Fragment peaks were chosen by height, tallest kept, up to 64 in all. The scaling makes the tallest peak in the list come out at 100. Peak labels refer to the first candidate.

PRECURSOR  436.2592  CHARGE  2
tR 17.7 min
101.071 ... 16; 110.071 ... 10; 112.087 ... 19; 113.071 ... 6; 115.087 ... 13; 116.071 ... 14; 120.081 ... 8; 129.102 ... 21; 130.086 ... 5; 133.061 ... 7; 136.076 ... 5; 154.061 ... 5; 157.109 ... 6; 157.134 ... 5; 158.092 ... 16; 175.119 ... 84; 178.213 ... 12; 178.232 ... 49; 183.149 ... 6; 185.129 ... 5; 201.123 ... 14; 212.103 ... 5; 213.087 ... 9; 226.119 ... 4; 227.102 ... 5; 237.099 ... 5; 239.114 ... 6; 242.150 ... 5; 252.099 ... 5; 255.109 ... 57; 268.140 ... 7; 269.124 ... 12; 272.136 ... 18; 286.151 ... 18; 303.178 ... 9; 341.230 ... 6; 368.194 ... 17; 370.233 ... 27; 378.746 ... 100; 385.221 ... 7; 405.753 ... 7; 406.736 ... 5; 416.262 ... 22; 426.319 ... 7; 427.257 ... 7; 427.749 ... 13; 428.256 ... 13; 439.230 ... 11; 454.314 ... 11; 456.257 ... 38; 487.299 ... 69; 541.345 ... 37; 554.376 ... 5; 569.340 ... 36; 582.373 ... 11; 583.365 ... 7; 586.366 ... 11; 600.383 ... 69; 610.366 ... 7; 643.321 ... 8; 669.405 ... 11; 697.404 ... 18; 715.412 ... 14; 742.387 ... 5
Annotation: imm Q = 101.071, imm R-17 = 112.087, y1-18 = 157.109, internal LA-28 = 157.134, y1-17 = 158.092, y1 = 175.119, internal LA = 185.129, internal LQ = 242.150, b2-17 = 255.109, b2 = 272.136, y2-17 = 286.151, y2 = 303.178, internal RLA = 341.230, b3-17 = 368.194, y6-17(2+) = 370.233, y6(2+) = 378.746, b3 = 385.221, y3 = 416.262, prec-18(2+) = 427.257, prec-17(2+) = 427.749, b4-17 = 439.230, internal RLAL = 454.314, b4 = 456.257, y4 = 487.299, a5 = 541.345, b5 = 569.340, y5 = 600.383, a6 = 669.405, b6 = 697.404
Putative peptide: DRLALQR (99%)
Modifications: none
Share of listed intensity explained: 69%
Bond coverage: 6 of 6
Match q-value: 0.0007
Precursor neutral mass: 870.504 Da
Order not fixed by the main ion series: none

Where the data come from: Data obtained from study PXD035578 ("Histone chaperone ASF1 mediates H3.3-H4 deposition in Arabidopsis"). The sample under study is from Arabidopsis thaliana. Sample details: strain: Col-0; method: IP-MS, 140 min gradient, Orbitrap. Peptides were generated by digestion with trypsin. Peptides were fragmented with HCD.